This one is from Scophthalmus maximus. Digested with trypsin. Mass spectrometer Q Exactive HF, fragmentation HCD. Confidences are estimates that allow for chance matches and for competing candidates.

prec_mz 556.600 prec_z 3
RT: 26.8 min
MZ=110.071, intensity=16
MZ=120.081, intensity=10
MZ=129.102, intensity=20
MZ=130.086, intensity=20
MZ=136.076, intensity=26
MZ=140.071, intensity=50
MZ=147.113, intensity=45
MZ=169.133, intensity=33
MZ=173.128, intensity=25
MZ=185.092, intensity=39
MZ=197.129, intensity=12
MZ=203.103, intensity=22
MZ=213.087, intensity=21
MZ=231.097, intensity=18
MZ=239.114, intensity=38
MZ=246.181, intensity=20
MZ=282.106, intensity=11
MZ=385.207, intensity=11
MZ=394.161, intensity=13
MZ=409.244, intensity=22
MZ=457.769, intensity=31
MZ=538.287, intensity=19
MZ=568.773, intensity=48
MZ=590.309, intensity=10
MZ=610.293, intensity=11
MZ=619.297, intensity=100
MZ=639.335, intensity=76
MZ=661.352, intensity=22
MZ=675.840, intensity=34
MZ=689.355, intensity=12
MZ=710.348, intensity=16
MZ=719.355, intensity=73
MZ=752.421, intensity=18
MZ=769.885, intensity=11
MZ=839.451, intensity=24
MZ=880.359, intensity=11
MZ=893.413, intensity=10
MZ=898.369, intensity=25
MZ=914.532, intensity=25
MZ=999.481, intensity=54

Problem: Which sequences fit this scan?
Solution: ETSLTHC(+57.02)SLTEYVK
ID confidence: very high, 99%
Competing matches: none in contention

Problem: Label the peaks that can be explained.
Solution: 619.297 = y10(2+) | 639.335 = y5 | 719.355 = y12(2+) | 999.481 = y8 | 568.773 = y9(2+) | 147.113 = y1 | 239.114 = internal-TH | 675.840 = y11(2+) | 136.076 = Y immonium | 898.369 = b8-H2O | 839.451 = y7 | 409.244 = y3 | 203.103 = a2 | 213.087 = b2-H2O | 130.086 = y1-NH3 | 129.102 = y1-H2O | 246.181 = y2 | 538.287 = y4 | 231.097 = b2 | 752.421 = y6 | 110.071 = H immonium | 710.348 = y12-H2O(2+) | 394.161 = internal-TEY | 610.293 = y10-H2O(2+) | 769.885 = y13(2+)

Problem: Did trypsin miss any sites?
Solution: Zero.